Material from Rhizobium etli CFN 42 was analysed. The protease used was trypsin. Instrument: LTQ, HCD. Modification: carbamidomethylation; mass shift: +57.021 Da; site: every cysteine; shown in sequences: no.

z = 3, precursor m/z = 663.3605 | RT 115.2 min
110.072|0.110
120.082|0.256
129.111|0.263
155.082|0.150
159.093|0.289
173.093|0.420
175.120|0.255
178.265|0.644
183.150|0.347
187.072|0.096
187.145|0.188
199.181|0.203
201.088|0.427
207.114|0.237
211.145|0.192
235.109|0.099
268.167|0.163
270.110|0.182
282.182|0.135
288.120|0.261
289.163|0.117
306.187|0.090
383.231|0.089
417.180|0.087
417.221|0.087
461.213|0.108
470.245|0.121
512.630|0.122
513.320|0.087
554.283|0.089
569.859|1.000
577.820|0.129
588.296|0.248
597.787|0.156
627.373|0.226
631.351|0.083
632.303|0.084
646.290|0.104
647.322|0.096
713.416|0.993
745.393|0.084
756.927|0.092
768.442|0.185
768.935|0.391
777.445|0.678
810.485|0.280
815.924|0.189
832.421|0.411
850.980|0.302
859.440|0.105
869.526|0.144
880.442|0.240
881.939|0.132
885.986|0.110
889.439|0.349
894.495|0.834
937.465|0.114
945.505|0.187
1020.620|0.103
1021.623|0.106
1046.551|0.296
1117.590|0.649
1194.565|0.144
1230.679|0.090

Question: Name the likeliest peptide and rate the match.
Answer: AESFQTADIRPQVSGIIR [confident]

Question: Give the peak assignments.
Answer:
120.082  Imm-F
173.093  a2
175.120  y1
187.072  int AD
201.088  b2
207.114  int SF-CO
235.109  int SF
270.110  b3-H2O
288.120  b3
417.180  b4-H2O
513.320  y9^2
569.859  y10^2
627.373  y11^2
646.290  b6-H2O
713.416  y13^2
768.442  y14-H2O^2
768.935  y14-NH3^2
777.445  y14^2
850.980  y15^2
869.526  y8
885.986  y16-NH3^2
894.495  y16^2

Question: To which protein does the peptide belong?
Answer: Probable protein secretion protein, HlyD family (RHE_CH03411, Q2K4R8), residues 63 to 80.

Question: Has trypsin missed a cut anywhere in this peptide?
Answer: The peptide contains none.

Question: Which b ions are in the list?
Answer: b2 and b3.

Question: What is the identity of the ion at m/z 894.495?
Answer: mz=894.495; ion=y16^2; description=the last 16 residues (SFQTADIRPQVSGIIR), charge 2+